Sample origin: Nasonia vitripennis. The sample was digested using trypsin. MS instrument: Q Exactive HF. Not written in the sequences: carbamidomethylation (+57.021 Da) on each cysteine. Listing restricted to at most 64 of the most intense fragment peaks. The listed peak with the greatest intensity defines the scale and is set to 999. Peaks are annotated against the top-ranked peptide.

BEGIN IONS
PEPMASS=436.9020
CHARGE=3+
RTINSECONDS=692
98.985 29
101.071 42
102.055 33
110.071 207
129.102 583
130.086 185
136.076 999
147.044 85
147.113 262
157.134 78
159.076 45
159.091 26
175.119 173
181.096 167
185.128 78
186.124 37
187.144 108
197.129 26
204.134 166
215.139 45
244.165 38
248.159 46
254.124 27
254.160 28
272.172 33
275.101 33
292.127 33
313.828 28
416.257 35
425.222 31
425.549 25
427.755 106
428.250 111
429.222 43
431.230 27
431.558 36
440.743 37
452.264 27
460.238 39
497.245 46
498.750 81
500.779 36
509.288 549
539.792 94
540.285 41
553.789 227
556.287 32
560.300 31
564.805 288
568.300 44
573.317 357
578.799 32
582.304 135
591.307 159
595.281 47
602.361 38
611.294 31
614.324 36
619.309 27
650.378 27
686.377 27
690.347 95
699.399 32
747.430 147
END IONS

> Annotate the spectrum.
{"y_1+ +R": 175.119, "y_3+ +QI": 416.257, "y_5+ +PH": 650.378, "y_6+ +P": 747.430, "y_7++ +R": 452.264, "y_8++ +N": 509.288, "y_9++ +Q": 573.317, "b_2+ +YQ": 292.127, "y_8-NH3++": 500.779, "y_9-NH3++": 564.805, "b_2-NH3+": 275.101, "p-NH3+++": 431.230, "internal RP": 254.160, "imm Q": 101.071, "imm H": 110.071, "imm Y": 136.076}

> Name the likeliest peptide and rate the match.
YQNRPPHQIR, very high

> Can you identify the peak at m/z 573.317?
The m/z 573.317 peak is y_9++, meaning the last 9 residues (QNRPPHQIR), charge 2+.

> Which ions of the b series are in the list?
b2.